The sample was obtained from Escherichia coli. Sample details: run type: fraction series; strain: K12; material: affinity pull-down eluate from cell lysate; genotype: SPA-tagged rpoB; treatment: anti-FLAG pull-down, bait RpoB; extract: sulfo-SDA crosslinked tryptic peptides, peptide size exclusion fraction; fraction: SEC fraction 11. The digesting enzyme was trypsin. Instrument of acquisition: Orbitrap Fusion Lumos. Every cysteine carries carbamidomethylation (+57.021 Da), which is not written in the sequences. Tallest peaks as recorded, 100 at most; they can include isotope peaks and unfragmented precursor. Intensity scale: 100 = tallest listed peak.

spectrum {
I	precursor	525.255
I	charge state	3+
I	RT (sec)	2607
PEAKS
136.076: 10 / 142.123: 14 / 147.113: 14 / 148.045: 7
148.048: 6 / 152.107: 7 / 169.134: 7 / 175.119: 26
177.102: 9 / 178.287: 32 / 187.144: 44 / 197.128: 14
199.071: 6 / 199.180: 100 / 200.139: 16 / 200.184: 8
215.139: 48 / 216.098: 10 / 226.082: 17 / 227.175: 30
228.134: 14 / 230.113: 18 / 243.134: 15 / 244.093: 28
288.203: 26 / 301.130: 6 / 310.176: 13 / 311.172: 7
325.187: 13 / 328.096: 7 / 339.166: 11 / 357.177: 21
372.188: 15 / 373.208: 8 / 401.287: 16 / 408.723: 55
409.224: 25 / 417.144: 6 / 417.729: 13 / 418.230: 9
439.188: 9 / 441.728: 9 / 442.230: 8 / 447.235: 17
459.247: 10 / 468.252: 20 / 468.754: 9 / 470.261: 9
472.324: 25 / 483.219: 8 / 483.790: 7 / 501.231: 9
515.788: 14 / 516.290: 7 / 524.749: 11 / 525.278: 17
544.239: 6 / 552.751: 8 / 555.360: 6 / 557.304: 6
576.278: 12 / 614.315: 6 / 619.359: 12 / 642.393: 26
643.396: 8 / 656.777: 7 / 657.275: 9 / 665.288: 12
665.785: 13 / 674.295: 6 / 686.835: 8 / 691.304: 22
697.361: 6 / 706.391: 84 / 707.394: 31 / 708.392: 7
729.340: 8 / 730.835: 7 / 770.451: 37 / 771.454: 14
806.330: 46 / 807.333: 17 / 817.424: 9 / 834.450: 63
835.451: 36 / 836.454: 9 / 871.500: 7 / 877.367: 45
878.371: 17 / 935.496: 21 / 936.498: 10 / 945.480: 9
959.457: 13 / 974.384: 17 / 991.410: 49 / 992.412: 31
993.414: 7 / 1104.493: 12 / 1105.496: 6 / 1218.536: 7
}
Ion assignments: 147.113: y1; 310.176: y2; 447.235: y3; 576.278: y4; 691.304: y5; 806.330: y6; 877.367: y7; 439.188: y7^2; 991.410: y8; 1104.493: y9; 552.751: y9^2; 1218.536: y10; 674.295: y11^2; 730.835: y12^2; 227.175: b2; 470.261: b4; 974.384: y8-NH3; 544.239: y9-NH3^2; 665.288: y11-H2O^2; 665.785: y11-NH3^2; 199.180: a2; 339.166: LEN-H2O internal; 357.177: LEN internal; 136.076: imm Y; 200.184: a2 isotope; 807.333: y6 isotope; 878.371: y7 isotope; 992.412: y8 isotope; 993.414: y8 2nd isotope; 1105.496: y9 isotope
Putative peptide: LLENLNADDEHYK, 99%
Modified residues: none; Molecular formula: C68H104N18O25; Calculated monoisotopic mass: 1572.7420 Da; Share of listed intensity explained: 34%; Cleavages seen: 12 of 12; Protein's organism: Escherichia coli; Observed mass: 1572.743 Da